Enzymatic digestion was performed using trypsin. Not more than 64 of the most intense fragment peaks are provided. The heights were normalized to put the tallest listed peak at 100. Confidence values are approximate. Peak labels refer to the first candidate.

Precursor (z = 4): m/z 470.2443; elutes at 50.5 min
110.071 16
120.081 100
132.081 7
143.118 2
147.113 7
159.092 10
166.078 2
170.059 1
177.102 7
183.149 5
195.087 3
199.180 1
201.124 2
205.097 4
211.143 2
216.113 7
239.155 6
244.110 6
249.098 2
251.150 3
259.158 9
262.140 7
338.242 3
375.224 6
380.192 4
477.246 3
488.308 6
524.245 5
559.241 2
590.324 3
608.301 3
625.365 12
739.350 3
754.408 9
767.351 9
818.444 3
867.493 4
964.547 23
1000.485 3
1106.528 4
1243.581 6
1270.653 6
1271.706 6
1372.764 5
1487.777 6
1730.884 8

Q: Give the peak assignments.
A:
147.113: y1 +K
262.140: y2 +D
375.224: y3 +I
488.308: y4 +I
625.365: y5 +H
754.408: y6 +E
867.493: y7 +I
964.547: y8 +P
1271.706: y11 +HGL
1372.764: y12 +T
1487.777: y13 +D
1730.884: y15 +GW
205.097: b2 +FG
177.102: a2
183.149: internal LP-CO
195.087: internal HG
211.143: internal LP
216.113: internal GW-CO
244.110: internal GW
251.150: internal HI
380.192: internal IEH
477.246: internal PIEH
110.071: imm(H)
120.081: imm(F)
159.092: imm(W)

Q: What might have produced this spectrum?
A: FGWDTHGLPIEHIIDK
Confidence: high, 99%

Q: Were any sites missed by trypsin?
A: Count: 0.

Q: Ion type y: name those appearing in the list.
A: y1, y2, y3, y4, y5, y6, y7, y8, y11, y12, y13 and y15.